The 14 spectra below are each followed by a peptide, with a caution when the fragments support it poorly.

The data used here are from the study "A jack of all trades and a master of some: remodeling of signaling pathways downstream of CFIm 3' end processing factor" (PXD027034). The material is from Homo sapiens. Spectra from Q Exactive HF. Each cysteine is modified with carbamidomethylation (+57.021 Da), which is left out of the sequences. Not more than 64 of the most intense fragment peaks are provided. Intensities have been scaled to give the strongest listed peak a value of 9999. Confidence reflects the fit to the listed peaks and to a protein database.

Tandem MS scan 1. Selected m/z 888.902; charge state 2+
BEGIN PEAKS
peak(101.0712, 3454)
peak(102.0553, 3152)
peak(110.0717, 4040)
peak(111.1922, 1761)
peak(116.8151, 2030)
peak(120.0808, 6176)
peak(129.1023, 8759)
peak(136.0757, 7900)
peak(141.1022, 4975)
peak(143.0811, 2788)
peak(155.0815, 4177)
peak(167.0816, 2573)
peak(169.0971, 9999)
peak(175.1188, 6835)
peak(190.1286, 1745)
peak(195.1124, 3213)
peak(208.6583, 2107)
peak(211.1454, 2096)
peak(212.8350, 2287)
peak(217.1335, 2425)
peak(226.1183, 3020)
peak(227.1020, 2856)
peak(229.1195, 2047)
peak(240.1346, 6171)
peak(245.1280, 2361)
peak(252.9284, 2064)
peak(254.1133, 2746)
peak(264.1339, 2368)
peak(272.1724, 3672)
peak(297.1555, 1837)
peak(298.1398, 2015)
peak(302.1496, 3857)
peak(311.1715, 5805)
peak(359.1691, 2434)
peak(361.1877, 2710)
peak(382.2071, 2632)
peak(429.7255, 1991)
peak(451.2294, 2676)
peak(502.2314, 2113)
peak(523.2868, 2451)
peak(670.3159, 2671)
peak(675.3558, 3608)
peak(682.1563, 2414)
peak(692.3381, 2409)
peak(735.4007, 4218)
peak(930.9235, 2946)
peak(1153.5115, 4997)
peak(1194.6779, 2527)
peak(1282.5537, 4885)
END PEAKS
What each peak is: -
Candidates: no confident match
Observed mass: 1775.789 Da

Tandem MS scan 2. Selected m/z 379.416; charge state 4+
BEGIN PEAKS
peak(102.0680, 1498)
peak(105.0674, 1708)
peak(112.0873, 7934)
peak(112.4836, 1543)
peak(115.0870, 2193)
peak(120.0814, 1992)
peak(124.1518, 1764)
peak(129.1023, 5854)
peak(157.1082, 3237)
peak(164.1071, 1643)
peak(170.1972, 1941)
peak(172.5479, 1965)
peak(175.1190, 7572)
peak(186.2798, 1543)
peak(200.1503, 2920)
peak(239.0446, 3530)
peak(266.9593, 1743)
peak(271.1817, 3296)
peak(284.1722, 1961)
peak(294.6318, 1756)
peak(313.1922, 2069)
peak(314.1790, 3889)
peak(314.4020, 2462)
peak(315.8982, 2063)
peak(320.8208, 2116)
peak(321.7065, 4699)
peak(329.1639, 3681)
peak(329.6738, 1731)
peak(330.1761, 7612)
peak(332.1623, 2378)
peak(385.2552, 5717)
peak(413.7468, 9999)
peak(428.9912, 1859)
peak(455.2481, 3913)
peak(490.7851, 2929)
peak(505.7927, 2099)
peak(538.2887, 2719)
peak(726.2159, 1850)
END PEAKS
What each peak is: -
Candidates: unknown
Observed mass: 1513.635 Da

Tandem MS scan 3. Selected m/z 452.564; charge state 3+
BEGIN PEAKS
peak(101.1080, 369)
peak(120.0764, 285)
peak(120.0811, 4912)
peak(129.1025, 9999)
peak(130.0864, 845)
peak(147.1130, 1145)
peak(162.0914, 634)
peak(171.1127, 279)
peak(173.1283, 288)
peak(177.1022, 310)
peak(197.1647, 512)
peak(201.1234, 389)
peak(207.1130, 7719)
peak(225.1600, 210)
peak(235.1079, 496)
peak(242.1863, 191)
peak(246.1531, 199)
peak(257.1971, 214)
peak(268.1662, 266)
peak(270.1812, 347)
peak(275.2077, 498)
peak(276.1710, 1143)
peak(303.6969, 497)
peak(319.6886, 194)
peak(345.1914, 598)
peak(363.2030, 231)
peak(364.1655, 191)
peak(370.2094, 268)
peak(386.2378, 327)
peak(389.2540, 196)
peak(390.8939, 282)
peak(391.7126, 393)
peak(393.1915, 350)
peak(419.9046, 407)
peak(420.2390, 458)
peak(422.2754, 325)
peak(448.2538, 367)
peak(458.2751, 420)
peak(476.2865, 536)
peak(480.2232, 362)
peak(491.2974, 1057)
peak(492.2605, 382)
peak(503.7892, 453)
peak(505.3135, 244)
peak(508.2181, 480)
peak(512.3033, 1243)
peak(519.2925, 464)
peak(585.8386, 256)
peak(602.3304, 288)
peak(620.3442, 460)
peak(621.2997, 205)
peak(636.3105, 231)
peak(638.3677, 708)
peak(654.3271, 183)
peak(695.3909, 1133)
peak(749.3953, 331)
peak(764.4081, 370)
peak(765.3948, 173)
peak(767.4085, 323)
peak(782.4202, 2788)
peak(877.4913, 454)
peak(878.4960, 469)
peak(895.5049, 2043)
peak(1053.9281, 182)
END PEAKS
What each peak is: K immonium at 101.1080, F immonium at 120.0811, y1-18 at 129.1025, y1-17 at 130.0864, y1 at 147.1130, LS-28 internal at 173.1283, LS internal at 201.1234, a2 at 207.1130, b2 at 235.1079, KL internal at 242.1863, y4-98^2 at 246.1531, y2-18 at 257.1971, y2 at 275.2077, FK internal at 276.1710, y5-98^2 at 319.6886, b3-18 at 345.1914, b3 at 363.2030, KLSG internal at 386.2378, FKL internal at 389.2540, y7-98^2 at 391.7126, p-98^3 at 419.9046, p-98^3+i at 420.2390, y3 at 422.2754, y8-98^2 at 448.2538, b4-18 at 458.2751, b4 at 476.2865, y4-98 at 491.2974, y9-98^2 at 512.3033, y10-98^2 at 585.8386, b6-18 at 602.3304, b6 at 620.3442, y5-98 at 638.3677, y6-98 at 695.3909, b7-18 at 749.3953, b7 at 767.4085, y7-98 at 782.4202, y8-98 at 895.5049
Candidates:
- SFKLSGFS[Phospho]FKK 0.99
Chemical formula: C62H95N14O18P | Intensity explained: 83% | Observed mass: 1354.670 Da

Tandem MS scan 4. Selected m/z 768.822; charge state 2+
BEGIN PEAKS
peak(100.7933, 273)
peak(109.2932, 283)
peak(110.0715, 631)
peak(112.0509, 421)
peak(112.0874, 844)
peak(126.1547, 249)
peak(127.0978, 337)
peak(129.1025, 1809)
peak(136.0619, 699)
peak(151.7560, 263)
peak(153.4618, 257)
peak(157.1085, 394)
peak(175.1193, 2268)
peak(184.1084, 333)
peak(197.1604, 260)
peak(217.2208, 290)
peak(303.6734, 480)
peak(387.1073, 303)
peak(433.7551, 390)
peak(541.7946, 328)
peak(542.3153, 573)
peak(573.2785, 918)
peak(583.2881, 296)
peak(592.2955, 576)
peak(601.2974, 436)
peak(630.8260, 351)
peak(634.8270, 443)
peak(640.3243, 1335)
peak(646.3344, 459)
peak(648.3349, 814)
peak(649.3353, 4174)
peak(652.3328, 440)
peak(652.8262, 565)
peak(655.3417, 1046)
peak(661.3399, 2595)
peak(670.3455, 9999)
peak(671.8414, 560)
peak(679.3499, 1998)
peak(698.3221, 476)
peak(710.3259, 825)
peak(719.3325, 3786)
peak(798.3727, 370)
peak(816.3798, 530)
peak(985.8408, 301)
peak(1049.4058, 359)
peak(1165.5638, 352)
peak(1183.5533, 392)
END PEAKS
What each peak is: -
Candidates: unassigned
Observed mass: 1535.629 Da

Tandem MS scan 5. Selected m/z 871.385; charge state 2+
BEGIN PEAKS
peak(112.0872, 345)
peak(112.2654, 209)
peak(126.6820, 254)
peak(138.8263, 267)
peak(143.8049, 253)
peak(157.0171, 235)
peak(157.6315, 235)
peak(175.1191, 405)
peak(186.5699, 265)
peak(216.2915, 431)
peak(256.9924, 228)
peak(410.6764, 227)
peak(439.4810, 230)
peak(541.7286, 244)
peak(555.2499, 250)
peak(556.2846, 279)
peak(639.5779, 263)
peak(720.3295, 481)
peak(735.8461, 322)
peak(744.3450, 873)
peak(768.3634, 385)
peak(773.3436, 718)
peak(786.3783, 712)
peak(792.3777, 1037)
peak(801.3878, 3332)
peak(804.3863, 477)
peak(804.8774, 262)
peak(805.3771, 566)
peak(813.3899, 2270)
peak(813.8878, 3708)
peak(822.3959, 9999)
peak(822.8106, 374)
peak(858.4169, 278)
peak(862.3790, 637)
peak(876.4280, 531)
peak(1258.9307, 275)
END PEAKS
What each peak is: -
Candidates: no peptide assigned
Observed mass: 1740.755 Da

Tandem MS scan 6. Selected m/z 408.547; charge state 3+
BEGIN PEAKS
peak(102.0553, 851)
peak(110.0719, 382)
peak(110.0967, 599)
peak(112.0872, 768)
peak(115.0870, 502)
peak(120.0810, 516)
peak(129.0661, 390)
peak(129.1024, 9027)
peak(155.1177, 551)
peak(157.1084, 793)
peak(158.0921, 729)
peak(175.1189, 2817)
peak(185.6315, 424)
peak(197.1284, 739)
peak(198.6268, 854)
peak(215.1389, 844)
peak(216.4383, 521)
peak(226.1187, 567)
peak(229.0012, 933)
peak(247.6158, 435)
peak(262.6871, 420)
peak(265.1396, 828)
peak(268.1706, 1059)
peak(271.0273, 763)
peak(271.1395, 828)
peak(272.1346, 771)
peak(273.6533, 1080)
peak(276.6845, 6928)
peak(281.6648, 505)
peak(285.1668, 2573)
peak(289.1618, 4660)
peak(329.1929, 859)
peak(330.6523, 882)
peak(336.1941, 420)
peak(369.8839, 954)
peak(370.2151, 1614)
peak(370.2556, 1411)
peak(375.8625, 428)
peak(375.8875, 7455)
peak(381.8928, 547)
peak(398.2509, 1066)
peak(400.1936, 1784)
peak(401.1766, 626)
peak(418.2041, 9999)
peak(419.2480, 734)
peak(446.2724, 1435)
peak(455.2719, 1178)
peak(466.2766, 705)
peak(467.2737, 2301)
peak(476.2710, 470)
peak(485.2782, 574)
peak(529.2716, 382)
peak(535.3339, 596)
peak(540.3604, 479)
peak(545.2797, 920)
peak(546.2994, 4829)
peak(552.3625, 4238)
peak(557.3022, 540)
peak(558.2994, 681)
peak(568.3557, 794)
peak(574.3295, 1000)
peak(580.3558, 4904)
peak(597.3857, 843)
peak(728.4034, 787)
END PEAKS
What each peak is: -
Candidates: no reliable match
Observed mass: 1222.619 Da

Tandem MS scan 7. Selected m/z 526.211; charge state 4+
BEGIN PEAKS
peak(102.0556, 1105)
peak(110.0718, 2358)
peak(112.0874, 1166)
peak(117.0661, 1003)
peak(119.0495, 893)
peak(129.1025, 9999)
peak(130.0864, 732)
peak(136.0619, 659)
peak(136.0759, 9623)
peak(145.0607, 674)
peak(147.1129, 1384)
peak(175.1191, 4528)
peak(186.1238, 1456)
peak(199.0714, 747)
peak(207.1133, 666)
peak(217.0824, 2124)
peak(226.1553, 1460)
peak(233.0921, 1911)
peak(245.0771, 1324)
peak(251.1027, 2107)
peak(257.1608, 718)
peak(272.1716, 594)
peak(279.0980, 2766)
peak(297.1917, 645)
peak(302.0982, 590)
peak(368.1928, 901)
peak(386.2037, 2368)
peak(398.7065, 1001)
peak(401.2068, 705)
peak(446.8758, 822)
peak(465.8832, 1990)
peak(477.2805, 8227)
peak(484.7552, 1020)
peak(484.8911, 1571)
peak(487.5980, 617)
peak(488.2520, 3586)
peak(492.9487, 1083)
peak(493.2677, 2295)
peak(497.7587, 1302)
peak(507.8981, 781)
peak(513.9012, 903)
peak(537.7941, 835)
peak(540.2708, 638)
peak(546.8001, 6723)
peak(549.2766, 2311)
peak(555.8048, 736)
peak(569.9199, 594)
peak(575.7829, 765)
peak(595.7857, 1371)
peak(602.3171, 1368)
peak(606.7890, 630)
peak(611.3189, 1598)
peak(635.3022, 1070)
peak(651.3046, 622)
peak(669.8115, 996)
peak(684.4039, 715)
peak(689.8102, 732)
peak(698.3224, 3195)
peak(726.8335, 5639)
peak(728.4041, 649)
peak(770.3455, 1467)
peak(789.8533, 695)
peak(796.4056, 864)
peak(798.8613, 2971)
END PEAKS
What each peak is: E immonium at 102.0556, H immonium at 110.0718, R-17 immonium at 112.0874, Y immonium at 136.0759, y1 at 175.1191, a2 at 251.1027, b2 at 279.0980, DEG internal at 302.0982, y8^2 at 484.7552, y9-18^2 at 540.2708, y9^2 at 549.2766, y10^2 at 606.7890, y11^2 at 635.3022, y12-98^2 at 669.8115, y13-98^2 at 698.3224, y14-98^2 at 726.8335, y15-98^2 at 770.3455, y16-98^2 at 798.8613
Candidates:
- YDEGSGGS[Phospho]GDEGRDEAHKR 0.98
Chemical formula: C79H121N28O38P | Intensity explained: 38% | Observed mass: 2100.815 Da

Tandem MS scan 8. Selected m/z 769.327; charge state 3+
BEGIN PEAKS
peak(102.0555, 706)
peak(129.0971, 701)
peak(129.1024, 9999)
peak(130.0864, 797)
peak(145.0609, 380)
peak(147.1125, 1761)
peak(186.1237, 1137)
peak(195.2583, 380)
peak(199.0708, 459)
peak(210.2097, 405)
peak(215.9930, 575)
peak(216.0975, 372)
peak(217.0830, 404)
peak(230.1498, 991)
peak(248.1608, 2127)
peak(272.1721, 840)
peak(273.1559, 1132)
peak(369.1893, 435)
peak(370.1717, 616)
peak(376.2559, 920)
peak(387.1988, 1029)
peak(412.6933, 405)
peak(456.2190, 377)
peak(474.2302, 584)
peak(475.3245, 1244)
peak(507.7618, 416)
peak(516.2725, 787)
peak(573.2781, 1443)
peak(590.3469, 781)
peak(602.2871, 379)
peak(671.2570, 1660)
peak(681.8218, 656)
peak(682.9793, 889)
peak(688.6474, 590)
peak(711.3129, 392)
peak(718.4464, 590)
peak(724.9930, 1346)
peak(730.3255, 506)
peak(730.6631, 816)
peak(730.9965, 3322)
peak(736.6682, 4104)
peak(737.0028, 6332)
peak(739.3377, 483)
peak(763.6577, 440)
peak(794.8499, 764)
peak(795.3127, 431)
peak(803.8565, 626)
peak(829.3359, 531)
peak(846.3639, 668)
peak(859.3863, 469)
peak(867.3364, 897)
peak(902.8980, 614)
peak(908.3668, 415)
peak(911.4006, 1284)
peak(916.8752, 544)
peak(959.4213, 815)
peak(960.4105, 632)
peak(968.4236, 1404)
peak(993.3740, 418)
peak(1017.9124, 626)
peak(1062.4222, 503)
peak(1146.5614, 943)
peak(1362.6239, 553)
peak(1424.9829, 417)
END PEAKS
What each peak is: E immonium at 102.0555, y1-18 at 129.1024, y1-17 at 130.0864, b2 at 145.0609, y1 at 147.1125, GK internal at 186.1237, SE-18 internal at 199.0708, SQ internal at 216.0975, SE internal at 217.0830, y2-18 at 230.1498, y2 at 248.1608, b3 at 273.1559, b4-18 at 369.1893, b4-17 at 370.1717, y3 at 376.2559, b4 at 387.1988, b5-18 at 456.2190, b5 at 474.2302, y4 at 475.3245, y9-98^2 at 516.2725, y5 at 590.3469, b6 at 602.2871, y12-98^2 at 681.8218, y6 at 718.4464, p-98^3 at 736.6682, p-98^3+i at 737.0028, y13-98^2 at 739.3377, p-17^3 at 763.6577, y14-98^2 at 803.8565, b8-17 at 829.3359, b8 at 846.3639, b16-98^2 at 867.3364, y15-17^2 at 908.3668, y16-98^2 at 911.4006, y15^2 at 916.8752, y17-98^2 at 968.4236, y10-98 at 1146.5614
Candidates:
- SGKNSQEDSEDS[Phospho]EDKDVKTK 0.98
Chemical formula: C87H145N26O45P | Intensity explained: 69% | Observed mass: 2304.959 Da

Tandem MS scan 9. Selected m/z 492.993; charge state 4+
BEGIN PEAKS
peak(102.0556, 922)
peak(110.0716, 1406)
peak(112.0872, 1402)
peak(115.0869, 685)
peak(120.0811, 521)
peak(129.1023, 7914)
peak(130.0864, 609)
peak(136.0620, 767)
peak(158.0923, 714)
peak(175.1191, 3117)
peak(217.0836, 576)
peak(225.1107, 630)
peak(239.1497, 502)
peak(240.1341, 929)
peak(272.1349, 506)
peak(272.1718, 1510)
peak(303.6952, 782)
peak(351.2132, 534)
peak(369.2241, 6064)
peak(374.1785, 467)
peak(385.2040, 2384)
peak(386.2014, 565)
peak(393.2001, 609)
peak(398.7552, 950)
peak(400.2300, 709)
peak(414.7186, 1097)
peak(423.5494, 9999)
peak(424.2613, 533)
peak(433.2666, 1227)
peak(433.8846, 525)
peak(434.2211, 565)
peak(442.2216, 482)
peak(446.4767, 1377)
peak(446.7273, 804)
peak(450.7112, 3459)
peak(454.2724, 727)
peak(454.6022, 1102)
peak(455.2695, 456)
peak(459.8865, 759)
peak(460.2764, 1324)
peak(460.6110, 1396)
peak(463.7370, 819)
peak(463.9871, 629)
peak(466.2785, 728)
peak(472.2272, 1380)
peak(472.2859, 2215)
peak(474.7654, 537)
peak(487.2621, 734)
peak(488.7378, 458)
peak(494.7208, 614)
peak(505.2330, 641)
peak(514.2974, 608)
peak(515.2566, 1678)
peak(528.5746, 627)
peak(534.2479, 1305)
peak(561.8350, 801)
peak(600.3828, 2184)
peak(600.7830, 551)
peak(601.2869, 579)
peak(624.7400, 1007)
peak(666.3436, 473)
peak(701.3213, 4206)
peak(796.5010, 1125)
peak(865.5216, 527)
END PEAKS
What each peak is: -
Candidates: no reliable match
Observed mass: 1967.943 Da

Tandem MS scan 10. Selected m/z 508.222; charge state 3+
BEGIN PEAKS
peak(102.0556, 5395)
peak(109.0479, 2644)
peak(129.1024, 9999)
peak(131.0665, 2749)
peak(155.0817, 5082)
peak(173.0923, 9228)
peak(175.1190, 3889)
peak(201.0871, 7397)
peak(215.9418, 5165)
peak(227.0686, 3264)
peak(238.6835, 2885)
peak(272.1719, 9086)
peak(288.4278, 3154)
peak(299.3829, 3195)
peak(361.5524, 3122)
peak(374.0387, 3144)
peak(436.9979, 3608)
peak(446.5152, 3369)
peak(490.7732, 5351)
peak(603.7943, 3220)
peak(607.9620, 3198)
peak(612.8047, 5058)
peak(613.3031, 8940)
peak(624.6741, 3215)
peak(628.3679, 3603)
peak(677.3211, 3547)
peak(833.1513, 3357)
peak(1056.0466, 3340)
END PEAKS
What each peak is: -
Candidates: not identified
Observed mass: 1521.644 Da

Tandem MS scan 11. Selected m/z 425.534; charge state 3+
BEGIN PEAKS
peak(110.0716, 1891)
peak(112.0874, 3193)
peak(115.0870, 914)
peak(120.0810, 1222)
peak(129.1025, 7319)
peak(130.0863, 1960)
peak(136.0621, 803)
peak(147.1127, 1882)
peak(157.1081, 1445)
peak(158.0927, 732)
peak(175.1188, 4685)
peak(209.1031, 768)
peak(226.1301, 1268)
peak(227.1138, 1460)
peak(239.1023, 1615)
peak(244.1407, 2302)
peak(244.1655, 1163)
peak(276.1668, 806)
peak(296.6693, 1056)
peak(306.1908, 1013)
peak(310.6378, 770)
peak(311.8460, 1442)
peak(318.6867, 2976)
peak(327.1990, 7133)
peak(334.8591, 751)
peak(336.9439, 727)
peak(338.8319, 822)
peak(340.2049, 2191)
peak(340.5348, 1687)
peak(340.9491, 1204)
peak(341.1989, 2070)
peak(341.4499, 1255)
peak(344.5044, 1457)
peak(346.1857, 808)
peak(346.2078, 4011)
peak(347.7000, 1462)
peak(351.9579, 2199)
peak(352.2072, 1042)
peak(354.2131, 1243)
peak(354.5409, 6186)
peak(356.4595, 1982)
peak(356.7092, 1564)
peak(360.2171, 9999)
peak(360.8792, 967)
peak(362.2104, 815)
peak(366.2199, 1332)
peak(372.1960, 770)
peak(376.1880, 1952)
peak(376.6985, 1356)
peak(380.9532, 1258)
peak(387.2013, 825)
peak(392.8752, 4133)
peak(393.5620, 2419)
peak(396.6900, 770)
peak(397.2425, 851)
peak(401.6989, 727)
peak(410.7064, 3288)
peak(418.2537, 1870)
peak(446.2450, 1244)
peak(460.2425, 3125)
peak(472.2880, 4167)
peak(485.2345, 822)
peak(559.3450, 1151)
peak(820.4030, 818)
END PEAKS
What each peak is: R-17 immonium at 112.0874, y1-18 at 157.1081, y1-17 at 158.0927, y1 at 175.1188, b2-18 at 226.1301, b2-17 at 227.1138, b2 at 244.1407, y5-98^2 at 327.1990, b3-17 at 340.2049, y5^2 at 376.1880, p-98^3 at 392.8752, y6-98^2 at 410.7064, b7-98^2 at 418.2537, y6-98 at 820.4030
Candidates:
- SRLS[Phospho]PRRS[Phospho]R 0.98
Chemical formula: C44H85N21O19P2 | Intensity explained: 29% | Observed mass: 1273.580 Da

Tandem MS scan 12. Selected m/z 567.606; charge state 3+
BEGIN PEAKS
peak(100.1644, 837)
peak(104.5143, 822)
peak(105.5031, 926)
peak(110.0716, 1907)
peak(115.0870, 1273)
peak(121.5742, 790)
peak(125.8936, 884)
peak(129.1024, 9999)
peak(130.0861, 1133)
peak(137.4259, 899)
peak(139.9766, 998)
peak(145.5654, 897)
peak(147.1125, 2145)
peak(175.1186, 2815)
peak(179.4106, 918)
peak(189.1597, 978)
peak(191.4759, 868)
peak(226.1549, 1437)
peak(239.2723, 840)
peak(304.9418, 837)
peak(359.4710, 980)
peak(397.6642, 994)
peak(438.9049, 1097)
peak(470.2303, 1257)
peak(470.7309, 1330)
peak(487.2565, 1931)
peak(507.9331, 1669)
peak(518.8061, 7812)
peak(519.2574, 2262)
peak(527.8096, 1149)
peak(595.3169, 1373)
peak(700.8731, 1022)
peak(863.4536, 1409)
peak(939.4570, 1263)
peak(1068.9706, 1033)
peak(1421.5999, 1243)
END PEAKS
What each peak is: -
Candidates: unidentified
Observed mass: 1699.796 Da

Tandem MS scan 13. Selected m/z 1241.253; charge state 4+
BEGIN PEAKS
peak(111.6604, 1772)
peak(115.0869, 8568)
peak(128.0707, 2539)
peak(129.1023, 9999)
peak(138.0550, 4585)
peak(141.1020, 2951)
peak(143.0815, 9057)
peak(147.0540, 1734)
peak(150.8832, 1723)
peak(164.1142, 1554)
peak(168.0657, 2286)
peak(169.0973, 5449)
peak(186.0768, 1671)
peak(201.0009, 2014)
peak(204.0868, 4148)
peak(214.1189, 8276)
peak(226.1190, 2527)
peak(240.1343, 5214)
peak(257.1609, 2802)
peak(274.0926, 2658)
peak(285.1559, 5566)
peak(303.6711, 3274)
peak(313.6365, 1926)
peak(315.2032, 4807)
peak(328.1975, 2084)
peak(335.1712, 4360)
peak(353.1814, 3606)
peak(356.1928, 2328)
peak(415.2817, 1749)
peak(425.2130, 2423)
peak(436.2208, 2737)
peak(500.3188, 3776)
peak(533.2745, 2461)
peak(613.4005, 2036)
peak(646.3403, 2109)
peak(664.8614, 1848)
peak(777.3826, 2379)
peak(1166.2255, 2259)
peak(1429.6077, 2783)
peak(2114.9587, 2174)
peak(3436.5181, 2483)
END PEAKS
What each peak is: -
Candidates: no peptide assigned
Observed mass: 4960.983 Da

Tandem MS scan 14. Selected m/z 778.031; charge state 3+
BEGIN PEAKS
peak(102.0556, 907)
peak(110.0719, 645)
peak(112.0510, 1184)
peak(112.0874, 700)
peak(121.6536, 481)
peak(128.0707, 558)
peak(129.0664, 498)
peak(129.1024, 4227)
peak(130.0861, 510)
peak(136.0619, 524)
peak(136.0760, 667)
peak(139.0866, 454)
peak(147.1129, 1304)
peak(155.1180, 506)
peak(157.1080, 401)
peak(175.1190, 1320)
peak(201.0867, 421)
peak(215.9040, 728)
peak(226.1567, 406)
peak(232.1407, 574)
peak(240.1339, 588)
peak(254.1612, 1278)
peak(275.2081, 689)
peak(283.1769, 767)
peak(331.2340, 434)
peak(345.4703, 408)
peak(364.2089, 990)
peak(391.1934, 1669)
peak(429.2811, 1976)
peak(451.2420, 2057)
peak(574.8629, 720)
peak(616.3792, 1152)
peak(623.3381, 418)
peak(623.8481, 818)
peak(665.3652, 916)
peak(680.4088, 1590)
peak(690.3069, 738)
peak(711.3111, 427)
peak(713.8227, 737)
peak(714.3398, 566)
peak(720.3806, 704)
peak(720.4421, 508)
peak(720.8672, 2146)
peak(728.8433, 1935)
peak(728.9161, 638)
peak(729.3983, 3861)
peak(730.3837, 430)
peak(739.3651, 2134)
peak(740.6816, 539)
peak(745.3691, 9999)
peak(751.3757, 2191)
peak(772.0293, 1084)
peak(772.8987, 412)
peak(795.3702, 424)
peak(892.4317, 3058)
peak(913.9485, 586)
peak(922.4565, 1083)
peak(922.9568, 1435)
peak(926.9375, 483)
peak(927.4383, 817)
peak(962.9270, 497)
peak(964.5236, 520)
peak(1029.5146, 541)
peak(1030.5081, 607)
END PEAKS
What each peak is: -
Candidates: no reliable match
Observed mass: 2331.071 Da